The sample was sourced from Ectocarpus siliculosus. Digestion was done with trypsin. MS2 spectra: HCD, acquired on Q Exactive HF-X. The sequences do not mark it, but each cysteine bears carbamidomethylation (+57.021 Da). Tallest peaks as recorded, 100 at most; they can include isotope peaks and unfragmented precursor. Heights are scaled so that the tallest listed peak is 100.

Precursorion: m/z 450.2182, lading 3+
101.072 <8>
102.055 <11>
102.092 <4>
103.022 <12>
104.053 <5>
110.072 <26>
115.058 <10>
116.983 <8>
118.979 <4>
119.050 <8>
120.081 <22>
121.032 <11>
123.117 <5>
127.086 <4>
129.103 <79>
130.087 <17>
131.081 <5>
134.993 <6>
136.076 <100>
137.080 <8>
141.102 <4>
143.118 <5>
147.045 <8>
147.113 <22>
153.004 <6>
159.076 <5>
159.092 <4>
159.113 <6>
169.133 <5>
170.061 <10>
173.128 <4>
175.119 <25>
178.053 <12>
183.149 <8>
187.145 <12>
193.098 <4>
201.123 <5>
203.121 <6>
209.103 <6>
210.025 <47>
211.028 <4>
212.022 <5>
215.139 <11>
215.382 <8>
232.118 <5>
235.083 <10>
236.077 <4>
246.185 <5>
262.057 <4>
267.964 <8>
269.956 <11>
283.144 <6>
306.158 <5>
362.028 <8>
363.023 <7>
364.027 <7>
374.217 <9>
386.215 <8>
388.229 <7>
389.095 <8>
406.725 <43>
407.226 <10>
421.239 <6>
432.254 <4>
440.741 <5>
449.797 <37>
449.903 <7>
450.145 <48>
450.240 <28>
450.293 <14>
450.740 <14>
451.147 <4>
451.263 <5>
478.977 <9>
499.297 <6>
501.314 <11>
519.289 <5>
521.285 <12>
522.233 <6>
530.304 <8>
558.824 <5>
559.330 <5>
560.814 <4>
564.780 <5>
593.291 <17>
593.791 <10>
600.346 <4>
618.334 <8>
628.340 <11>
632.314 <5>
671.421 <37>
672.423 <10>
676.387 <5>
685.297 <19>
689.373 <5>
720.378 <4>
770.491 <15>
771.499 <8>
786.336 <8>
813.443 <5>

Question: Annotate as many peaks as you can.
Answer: 147.113 [y1] | 246.185 [y2] | 676.387 [y6] | 813.443 [y7] | 564.780 [y10++] | 593.291 [y11++] | 786.336 [b7] | 129.103 [y1-H2O] | 130.087 [y1-NH3] | 193.098 [a2] | 102.055 [Imm-E] | 110.072 [Imm-H] | 136.076 [Imm-Y] | 137.080 [Imm-Y 13C] | 593.791 [y11++ 13C]

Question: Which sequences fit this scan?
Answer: YGDEAHLDTTVK, very high
Further peaks fit a co-eluting peptide: RTQLEAQFAQR/3 at m/z 449.91, with 175.119 [y1] | 374.217 [y3] | 386.215 [b3] | 499.297 [b4] | 521.285 [y4] | 628.340 [b5] | 720.378 [y6]